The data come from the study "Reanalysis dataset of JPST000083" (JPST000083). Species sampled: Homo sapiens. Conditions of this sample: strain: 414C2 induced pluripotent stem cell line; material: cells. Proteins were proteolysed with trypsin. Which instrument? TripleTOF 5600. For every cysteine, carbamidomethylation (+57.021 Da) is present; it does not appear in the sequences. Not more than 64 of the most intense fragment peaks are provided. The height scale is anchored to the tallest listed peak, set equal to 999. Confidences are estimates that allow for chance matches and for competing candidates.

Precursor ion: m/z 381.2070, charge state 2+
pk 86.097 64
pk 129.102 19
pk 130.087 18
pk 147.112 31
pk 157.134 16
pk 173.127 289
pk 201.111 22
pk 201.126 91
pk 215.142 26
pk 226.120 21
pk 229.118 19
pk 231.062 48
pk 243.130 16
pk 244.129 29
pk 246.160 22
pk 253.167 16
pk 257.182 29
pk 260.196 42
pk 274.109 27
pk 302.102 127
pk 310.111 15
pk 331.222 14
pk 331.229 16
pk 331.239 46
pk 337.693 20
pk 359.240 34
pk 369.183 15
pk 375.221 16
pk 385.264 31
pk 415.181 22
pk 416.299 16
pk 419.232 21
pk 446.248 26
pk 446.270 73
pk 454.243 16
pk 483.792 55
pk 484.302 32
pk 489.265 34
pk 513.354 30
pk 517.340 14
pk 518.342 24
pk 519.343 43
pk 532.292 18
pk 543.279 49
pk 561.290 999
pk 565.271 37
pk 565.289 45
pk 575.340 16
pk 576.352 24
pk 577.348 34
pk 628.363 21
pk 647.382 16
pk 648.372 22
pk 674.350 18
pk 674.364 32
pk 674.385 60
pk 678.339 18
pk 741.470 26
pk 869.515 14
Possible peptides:
* SLDDALK | very strong
Mods: none
Calculated monoisotopic mass: 760.3967 Da
Precursor mass error: +3.6 ppm
Intensity explained: 60%
Bond coverage: 6 of 6
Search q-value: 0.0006
Order taken from the database: none
Explained peaks:
  147.112 y1
  260.196 y2
  331.229 y3
  446.270 y4
  561.290 y5
  674.364 y6
  337.693 y6²⁺
  201.126 b2
  129.102 y1-H2O
  130.087 y1-NH3
  543.279 y5-H2O
  173.127 a2
  229.118 int(LD)
  231.062 int(DD)
  415.181 int(LDDA)
  86.097 immonium L/I